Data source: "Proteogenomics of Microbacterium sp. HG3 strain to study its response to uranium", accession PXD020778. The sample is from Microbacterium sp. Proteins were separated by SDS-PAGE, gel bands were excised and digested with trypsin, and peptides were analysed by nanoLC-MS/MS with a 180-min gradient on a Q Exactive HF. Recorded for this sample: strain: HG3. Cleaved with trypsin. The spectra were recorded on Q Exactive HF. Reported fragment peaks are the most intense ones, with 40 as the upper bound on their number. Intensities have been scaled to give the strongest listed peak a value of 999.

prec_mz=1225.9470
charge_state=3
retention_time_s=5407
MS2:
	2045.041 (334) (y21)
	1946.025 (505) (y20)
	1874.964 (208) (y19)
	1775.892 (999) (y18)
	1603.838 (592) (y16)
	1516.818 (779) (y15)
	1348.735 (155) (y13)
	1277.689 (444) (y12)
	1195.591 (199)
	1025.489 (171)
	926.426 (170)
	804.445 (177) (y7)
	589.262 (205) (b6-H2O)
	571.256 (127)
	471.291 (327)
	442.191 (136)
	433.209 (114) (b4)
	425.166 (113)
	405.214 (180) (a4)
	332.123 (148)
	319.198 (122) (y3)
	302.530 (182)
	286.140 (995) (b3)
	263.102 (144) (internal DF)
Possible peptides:
1. AVDFSSPYYTTTQAVVAVGDSPAASATTIDELKATK: 90%
Mods: none
Formula: C162H255N39O58
Theoretical neutral mass: 3674.8203 Da
Precursor mass error: -0.3 ppm
Share of listed intensity explained: 79%
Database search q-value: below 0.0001
Order not shown by the fragments: A1-D3, S5-V15, G19-D20, P22-A23, S25-I29, D30-K33, A34-K36